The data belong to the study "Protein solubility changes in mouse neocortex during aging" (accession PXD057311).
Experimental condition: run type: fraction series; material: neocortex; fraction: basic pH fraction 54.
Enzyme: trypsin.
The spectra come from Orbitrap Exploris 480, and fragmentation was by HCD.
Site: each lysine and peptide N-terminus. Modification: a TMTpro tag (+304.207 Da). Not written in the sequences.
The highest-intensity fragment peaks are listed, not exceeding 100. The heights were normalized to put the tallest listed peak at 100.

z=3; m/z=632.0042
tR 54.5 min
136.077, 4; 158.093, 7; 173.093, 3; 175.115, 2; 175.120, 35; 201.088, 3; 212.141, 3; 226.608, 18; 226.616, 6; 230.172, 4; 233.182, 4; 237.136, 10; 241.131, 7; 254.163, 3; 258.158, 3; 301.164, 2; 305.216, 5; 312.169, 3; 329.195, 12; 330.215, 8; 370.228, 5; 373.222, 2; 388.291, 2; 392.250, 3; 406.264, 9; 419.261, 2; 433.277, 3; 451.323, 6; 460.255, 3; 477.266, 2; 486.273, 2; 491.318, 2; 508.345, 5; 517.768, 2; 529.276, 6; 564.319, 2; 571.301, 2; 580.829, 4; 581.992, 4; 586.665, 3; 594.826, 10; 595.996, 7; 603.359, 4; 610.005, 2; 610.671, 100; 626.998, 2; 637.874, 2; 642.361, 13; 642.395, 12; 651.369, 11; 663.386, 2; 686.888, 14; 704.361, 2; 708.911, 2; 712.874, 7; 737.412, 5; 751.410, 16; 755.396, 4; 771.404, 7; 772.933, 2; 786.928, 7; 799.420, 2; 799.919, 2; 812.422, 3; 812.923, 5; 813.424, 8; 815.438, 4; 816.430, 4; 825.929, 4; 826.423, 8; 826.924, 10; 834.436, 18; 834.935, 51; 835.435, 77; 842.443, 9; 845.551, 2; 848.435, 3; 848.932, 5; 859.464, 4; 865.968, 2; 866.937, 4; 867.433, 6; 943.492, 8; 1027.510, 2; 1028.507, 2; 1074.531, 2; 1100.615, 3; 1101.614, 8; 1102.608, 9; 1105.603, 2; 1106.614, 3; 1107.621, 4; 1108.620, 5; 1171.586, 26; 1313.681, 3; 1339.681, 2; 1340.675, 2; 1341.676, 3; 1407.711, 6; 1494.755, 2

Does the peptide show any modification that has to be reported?
Yes, as follows: oxidation on M13.

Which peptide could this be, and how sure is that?
TPRPMTAELAEAM[Oxidation]R (99%)

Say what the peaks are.
parent-CH4SO+++ (610.671); y1 (175.120); y11-CH4SO (1171.586); b11++ (751.410); b10++ (686.888); b9-H2O++ (642.361); y3-CH4SO (329.195); b3-NH3 (642.395); b9++ (651.369); b8++ (594.826); b1 (406.264); y8-CH4SO (842.443); y9-CH4SO (943.492); b3++ (330.215); y1-NH3 (158.093); b12++ (786.928); y7-CH4SO (771.404); y5-CH4SO (529.276); cleaved tag (305.216); b4-NH3++ (370.228); y2-CH4SO (258.158); y10-CH4SO (1074.531); b6-NH3++ (486.273)

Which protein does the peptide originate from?
Contactin-associated protein 1 (Cntnap1, O54991), residues 1228 to 1241.

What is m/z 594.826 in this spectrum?
The peak at m/z 594.826 belongs to b8++, i.e. the first 8 residues (TPRPMTAE), charge 2+.